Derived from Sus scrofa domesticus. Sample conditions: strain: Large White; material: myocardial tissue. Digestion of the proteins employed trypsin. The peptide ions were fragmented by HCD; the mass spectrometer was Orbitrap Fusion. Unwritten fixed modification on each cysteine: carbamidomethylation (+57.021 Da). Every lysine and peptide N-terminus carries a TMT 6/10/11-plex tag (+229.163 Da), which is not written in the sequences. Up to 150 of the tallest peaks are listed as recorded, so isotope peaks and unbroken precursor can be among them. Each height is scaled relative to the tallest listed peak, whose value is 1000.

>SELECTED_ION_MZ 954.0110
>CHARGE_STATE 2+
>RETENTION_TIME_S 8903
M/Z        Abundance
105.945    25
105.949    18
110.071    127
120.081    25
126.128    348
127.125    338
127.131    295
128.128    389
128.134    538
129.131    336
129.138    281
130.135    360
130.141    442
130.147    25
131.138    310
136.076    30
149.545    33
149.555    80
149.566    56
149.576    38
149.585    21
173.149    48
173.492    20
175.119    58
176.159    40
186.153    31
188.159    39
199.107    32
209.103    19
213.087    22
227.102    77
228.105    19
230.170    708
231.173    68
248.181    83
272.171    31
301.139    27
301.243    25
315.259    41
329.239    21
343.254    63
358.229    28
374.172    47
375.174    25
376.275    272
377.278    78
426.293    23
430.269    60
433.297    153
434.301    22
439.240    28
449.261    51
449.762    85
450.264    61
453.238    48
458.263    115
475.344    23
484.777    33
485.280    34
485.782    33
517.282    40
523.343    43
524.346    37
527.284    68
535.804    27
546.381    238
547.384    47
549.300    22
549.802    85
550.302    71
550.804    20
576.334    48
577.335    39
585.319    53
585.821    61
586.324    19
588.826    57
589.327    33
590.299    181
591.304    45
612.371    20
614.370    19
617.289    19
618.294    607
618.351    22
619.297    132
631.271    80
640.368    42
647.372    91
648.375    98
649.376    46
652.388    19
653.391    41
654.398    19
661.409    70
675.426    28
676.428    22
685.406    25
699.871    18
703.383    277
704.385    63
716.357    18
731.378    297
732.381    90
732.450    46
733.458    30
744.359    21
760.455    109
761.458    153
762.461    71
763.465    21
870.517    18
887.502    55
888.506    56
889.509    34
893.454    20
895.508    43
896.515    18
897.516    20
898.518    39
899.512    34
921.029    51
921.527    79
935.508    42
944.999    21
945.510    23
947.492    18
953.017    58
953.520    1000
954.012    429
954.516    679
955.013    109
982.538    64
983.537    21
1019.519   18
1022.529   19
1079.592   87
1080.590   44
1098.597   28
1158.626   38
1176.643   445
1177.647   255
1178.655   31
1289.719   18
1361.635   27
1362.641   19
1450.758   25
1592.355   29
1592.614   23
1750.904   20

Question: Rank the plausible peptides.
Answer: PMCIPPSYADLGK [almost certain]

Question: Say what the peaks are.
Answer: reporter at 126.13; reporter at 127.13; reporter at 127.13; reporter at 128.13; reporter at 128.13; reporter at 129.13; reporter at 129.14; reporter at 130.14; reporter at 130.14; reporter at 130.15; reporter at 131.14; immonium Y at 136.08; intact tag at 230.17; intact tag 13C at 231.17; y1 at 376.28; y1 13C at 377.28; a2 at 430.27; y2 at 433.30; y2 13C at 434.30; b2 at 458.26; y3 at 546.38; y3 13C at 547.38; y9 2+ at 588.83; y9 2+ 13C at 589.33; a3 at 590.30; a3 13C at 591.30; b3 at 618.29; b3 13C at 619.30; int PPSYAD at 631.27; y4 at 661.41; a4 at 703.38; a4 13C at 704.39; b4 at 731.38; b4 13C at 732.38; y5 at 732.45; y5 13C at 733.46; y6 at 895.51; y6 13C at 896.52; y6 13C2 at 897.52; prec-H2O 2+ at 945.00; prec 2+ at 954.01; prec 2+ 13C at 954.52; prec 2+ 13C2 at 955.01; y7 at 982.54; y7 13C at 983.54; y8 at 1079.59; y8 13C at 1080.59; y9-H2O at 1158.63; y9 at 1176.64; y9 13C at 1177.65; y9 13C2 at 1178.66; y10 at 1289.72; b10 at 1361.64; b10 13C at 1362.64

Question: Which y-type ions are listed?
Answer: y1, y2, y3, y4, y5, y6, y7, y8, y9 and y10.